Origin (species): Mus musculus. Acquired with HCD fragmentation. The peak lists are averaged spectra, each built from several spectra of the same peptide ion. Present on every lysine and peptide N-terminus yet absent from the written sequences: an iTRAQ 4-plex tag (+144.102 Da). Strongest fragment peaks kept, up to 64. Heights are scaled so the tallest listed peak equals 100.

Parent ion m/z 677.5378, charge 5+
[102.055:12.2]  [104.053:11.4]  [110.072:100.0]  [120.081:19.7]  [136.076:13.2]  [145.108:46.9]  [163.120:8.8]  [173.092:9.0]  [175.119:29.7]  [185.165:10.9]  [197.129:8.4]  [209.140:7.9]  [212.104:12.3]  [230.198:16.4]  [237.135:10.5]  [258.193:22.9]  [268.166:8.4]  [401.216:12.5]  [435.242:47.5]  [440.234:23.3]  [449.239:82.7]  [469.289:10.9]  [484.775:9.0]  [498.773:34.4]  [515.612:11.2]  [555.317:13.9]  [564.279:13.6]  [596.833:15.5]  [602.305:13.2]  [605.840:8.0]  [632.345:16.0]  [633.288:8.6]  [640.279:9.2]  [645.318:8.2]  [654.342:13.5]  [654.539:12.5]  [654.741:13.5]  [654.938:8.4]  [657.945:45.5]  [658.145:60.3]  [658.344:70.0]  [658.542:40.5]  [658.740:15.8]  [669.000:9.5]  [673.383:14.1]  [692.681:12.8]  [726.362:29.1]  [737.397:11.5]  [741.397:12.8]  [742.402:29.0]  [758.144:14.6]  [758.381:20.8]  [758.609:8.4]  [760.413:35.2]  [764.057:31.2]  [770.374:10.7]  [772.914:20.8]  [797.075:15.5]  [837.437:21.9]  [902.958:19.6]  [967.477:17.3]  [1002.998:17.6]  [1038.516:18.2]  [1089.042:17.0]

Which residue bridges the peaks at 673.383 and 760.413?
Here the gap is 87.030, a match for serine (S) with its residue mass of 87.032.

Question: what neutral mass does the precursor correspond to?
Using (m/z − 1.00728) × 5, the mass is 3382.653 Da.

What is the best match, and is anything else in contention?
LPNFGSHVLTAAEMEAFKQRHS[+79.9663]YPER
Confidence: almost certain

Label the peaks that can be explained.
H immonium at 110.072, b7++ at 449.239, p-H3PO4^5 M+2 at 658.344, p-H3PO4^5 M+1 at 658.145, cleaved tag at 145.108, p-H3PO4^5 at 657.945, p-H3PO4^5 M+3 at 658.542, b6 at 760.413, b8++ at 498.773, y1 at 175.119, b6-H2O at 742.402, b7-H2O++ at 440.234, b1 at 258.193, y12-H3PO4++ at 837.437, y11-H3PO4++ at 772.914, F immonium at 120.081, y13-H3PO4++ at 902.958, y16-H3PO4++ at 1038.516, y15-H3PO4++ at 1002.998, y14-H3PO4++ at 967.477, y17-H3PO4++ at 1089.042, a1 at 230.198, b10-H2O++ at 596.833, b5 at 673.383, b9++ at 555.317, y4 at 564.279, Y immonium at 136.076, b13++ at 741.397, y3 at 401.216, int. PN at 212.104, E immonium at 102.055, y10-H3PO4++ at 737.397, M immonium at 104.053, b3 at 469.289, int. HV at 237.135, int. PNFGSH at 640.279, int. TA at 173.092, b10++ at 605.840, int. HV-CO at 209.140

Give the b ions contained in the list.
b1, b3, b5, b6, b7, b8, b9, b10 and b13.

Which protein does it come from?
GTPase-activating protein and VPS9 domain-containing protein 1 (Gapvd1, Q6PAR5), residues 871 to 896.

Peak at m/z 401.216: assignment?
Peak at m/z 401.216, assigned y3: the last 3 residues (PER), charge 1+.